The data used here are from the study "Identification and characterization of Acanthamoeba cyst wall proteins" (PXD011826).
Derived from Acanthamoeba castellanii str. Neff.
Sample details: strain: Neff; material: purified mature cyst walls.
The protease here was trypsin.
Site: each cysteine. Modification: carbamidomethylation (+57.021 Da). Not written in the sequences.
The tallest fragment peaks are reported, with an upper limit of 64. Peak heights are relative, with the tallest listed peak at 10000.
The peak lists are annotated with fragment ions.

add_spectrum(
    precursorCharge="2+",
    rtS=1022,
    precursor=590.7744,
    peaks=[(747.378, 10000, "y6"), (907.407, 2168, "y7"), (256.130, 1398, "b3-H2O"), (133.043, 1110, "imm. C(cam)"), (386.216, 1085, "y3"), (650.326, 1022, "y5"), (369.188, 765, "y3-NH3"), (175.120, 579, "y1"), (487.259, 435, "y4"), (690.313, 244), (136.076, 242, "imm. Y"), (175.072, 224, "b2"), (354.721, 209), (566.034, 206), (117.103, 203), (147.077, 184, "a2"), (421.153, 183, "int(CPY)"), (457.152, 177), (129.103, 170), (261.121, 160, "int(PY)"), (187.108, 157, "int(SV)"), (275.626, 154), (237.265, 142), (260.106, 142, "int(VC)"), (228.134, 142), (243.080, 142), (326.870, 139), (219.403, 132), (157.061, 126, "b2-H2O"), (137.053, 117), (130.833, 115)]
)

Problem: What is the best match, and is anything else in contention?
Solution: SSVCPYTPNR
Posterior probability: 0.99
Also possible: none close

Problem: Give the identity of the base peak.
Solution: The ion at m/z 747.378 is y6, corresponding to the last 6 residues (PYTPNR), charge 1+.